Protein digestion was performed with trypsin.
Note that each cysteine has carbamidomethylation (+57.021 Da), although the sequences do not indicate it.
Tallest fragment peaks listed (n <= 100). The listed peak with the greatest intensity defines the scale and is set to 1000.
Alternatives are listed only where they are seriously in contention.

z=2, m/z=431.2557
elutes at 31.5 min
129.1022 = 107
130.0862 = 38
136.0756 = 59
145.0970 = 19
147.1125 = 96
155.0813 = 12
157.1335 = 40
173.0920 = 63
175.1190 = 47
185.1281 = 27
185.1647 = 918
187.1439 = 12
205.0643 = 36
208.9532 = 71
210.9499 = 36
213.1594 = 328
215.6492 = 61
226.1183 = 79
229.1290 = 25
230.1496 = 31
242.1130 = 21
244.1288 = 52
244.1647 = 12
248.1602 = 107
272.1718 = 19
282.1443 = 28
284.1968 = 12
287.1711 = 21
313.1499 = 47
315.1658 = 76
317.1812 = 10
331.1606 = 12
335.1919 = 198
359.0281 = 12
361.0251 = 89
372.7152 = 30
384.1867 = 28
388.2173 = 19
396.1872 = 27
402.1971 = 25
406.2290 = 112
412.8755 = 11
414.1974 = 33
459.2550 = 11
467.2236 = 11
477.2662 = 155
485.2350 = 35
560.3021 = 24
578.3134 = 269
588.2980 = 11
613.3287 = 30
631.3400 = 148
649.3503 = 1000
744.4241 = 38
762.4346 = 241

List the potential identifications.
VLATAASTK (99%)

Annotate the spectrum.
y1-H2O+ at 129.10; y1-NH3+ at 130.09; internal AT-CO at 145.10; y1+ at 147.11; internal AT-H2O at 155.08; internal LA-CO at 157.13; internal AT at 173.09; internal LA at 185.13; a2+ at 185.16; b2+ at 213.16; internal ATA-H2O at 226.12; y2-H2O+ at 230.15; internal ATA at 244.13; y2+ at 248.16; b3+ at 284.20; internal ATAA at 315.17; y3-H2O+ at 317.18; internal TAAS at 331.16; y3+ at 335.19; y8-H2O++ at 372.72; y4-H2O+ at 388.22; y4+ at 406.23; y5-H2O+ at 459.26; y5+ at 477.27; y6-H2O+ at 560.30; y6+ at 578.31; y7-H2O+ at 631.34; y7+ at 649.35; y8-H2O+ at 744.42; y8+ at 762.43

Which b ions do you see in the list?
b2 and b3.

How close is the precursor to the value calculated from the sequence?
Computed m/z 431.2556, giving +0.1 ppm error.